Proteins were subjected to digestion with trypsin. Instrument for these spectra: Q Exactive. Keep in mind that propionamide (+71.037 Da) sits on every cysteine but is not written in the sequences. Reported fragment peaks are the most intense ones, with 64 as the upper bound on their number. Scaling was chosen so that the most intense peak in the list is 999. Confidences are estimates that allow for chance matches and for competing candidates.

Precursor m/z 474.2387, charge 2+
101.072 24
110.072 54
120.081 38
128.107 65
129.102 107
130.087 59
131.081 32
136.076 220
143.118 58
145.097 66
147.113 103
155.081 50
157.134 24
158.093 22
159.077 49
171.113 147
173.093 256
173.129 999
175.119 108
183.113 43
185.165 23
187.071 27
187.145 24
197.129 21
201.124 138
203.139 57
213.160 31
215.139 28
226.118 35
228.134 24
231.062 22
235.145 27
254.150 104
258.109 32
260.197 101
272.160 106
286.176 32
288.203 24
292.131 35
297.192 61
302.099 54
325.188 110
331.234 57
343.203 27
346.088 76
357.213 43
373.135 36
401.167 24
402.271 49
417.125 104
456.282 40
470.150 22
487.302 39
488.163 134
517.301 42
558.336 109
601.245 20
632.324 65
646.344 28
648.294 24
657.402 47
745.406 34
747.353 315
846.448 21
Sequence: SLDDDAALK
Conf.: secure
Close rivals: n/a
Modified residues: none
Molecular formula: C39H66N10O17
Precursor error: +2.2 ppm
Explained intensity: 48%
Cleavages seen: 7 of 8
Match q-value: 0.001
Neutral mass: 946.463 Da
Peak annotations: 173.13 = a2, 747.35 = y7, 201.12 = b2, 129.10 = y1-18, 417.13 = DDDA internal, 147.11 = y1, 260.20 = y2, 346.09 = DDD internal, 632.32 = y6, 130.09 = y1-17, 331.23 = y3, 302.10 = DDA internal, 402.27 = y4, 183.11 = b2-18, 517.30 = y5, 373.14 = DDAA internal, 258.11 = DAA internal
Probably co-isolated: GAYVAVVNR (2+, m/z 474.77): 175.12 = y1, 292.13 = b3, 487.30 = y4, 558.34 = y5, 657.40 = y6